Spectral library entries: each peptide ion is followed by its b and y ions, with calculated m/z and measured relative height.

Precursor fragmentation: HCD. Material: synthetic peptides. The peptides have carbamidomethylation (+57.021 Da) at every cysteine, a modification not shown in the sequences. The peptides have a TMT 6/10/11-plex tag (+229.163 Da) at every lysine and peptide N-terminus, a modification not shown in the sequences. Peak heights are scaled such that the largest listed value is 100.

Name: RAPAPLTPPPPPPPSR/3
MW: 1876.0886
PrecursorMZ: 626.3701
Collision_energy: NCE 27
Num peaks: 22
175.1190 2 y1
277.1583 2 y5^2
313.2028 1 b4^2
325.6847 5 y6^2
361.7292 2 b5^2
374.2110 27 y7^2
418.2712 5 b6^2
422.7374 23 y8^2
468.7950 28 b7^2
471.2638 100 y9^2
517.3214 13 b8^2
521.7877 3 y10^2
553.3093 4 y5
565.8478 11 b9^2
614.3742 3 b10^2
625.3983 1 b4
650.3621 8 y6
747.4148 15 y7
835.5352 3 b6
844.4676 13 y8
936.5828 25 b7
941.5203 8 y9

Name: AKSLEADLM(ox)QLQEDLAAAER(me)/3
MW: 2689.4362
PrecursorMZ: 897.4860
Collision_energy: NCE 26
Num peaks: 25
189.1346 23 y1
389.2143 9 y3
460.2514 10 y4
494.3156 14 b5^2
529.8342 8 b6^2
531.2885 17 y5
587.3476 62 b7^2
629.3253 11 y11^2
643.8896 39 b8^2
644.3726 32 y6
702.8430 9 y12^2
717.4073 51 b9^2
759.3995 25 y7
781.4366 77 b10^2
837.9787 100 b11^2
888.4421 41 y8
902.0079 50 b12^2
966.5292 18 b13^2
1016.5007 58 y9
1024.0427 30 b14^2
1116.1033 12 b16^2
1129.5848 30 y10
1151.6218 11 b17^2
1257.6433 19 y11
1286.7720 10 b8

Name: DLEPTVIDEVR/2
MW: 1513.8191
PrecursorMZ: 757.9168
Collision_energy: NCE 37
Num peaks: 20
175.1190 44 y1
274.1874 64 y2
345.1971 61 b1
403.2299 60 y3
458.2812 30 b2
518.2569 6 y4
587.3238 100 b3
631.3409 6 y5
684.3766 5 b4
730.4094 6 y6
785.4243 38 b5
831.4570 5 y7
884.4927 41 b6
928.5098 85 y8
997.5767 9 b7
1057.5524 16 y9
1112.6036 32 b8
1170.6365 47 y10
1241.6462 17 b9
1340.7147 9 b10